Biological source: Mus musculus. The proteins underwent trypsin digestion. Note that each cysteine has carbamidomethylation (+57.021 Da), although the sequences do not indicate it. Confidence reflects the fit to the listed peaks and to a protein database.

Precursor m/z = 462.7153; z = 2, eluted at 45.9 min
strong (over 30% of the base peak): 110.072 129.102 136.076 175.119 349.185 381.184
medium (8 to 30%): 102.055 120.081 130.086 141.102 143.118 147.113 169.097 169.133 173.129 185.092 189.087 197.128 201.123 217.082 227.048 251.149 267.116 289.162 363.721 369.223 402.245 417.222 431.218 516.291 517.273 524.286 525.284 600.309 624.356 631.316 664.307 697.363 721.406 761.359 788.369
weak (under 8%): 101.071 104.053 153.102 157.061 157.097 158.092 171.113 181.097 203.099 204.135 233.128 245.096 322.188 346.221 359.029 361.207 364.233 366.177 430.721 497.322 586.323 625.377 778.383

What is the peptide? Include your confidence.
YPM[+15.9949]DLGGR
Match confidence: 0.99

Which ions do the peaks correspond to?
y1 at 175.119; y3 at 289.162; y4 at 402.245; y5 at 517.273; y6 at 664.307; y7 at 761.359; y7^2+ at 381.184; y1-NH3 at 158.092; y6-CH4SO at 600.309; y7-CH4SO at 697.363; y7-CH4SO^2+ at 349.185; a2 at 233.128; immonium M at 104.053; immonium Y at 136.076

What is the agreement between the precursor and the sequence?
Theoretical m/z 462.7158; mass error -1.1 ppm.